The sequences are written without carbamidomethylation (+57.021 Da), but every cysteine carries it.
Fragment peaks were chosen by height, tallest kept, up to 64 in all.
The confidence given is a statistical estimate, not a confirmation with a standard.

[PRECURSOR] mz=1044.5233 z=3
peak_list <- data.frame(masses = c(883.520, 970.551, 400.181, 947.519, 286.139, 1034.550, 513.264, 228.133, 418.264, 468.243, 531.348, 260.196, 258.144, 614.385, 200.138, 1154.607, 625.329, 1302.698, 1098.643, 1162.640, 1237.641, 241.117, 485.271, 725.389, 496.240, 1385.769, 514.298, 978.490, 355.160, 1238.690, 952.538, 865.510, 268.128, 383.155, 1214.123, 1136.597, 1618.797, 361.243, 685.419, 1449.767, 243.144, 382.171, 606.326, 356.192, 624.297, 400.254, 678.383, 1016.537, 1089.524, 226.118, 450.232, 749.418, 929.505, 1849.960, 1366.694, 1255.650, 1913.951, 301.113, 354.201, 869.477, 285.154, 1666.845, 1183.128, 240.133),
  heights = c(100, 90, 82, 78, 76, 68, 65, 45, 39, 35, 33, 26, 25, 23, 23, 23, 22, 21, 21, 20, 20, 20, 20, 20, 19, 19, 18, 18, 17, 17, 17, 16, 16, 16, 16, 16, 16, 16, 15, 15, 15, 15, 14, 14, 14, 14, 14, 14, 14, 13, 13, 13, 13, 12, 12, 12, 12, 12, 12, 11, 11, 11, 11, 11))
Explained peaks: 883.520 -> y_9-CH4SO; 970.551 -> y_10-CH4SO; 400.181 -> b_4; 947.519 -> y_9; 286.139 -> b_3; 1034.550 -> y_10; 513.264 -> b_5; 228.133 -> int LN; 418.264 -> y_4; 531.348 -> y_5; 260.196 -> y_2; 258.144 -> a_3; 614.385 -> y_6-CH4SO; 200.138 -> int LN-CO; 1154.607 -> b_11; 1302.698 -> y_13-CH4SO; 1098.643 -> y_11-CH4SO; 1162.640 -> y_11; 1237.641 -> b_12-H2O; 485.271 -> a_5; 496.240 -> b_5-NH3; 268.128 -> b_3-H2O; 383.155 -> b_4-NH3; 1136.597 -> b_11-H2O; 1618.797 -> b_15; 361.243 -> y_3; 685.419 -> y_7-CH4SO; 1449.767 -> y_14-CH4SO; 243.144 -> int NK; 382.171 -> b_4-H2O; 356.192 -> int NLQ; 624.297 -> b_6-NH3; 400.254 -> y_4-H2O; 678.383 -> y_6; 1016.537 -> y_10-H2O; 749.418 -> y_7; 929.505 -> y_9-H2O; 1366.694 -> y_13; 1255.650 -> b_12; 1913.951 -> y_18-CH4SO; 285.154 -> int GLN
Candidate sequences:
  DGLNLQGTNKITFTDFGM[Oxidation]KSPTAM[Oxidation]LGTIK 0.99
Modifications: oxidation on M18 and oxidation on M24
Chemical formula: C136H223N35O45S2
Monoisotopic mass: 3130.5679 Da
Mass error: -6.3 ppm
Share of listed intensity explained: 76%
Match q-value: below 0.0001
Protein match: Lipid/polyisoprenoid-binding YceI-like domain-containing protein (Fjoh_1780, A5FJ04)
Protein positions: 149-177
Protein's organism: Flavobacterium johnsoniae
Residues whose order the peaks leave open: D1-L3, Q6-I11, F13-D15, G17-M18, P21-T22, I28-K29

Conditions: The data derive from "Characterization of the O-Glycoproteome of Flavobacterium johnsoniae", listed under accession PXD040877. The sample was taken from Flavobacterium johnsoniae UW101. The sample: strain: UW101; material: soluble fraction; extract: SDS-PAGE gel bands, trypsin digest. Protease: trypsin. Instrument for these spectra: Orbitrap Fusion Lumos.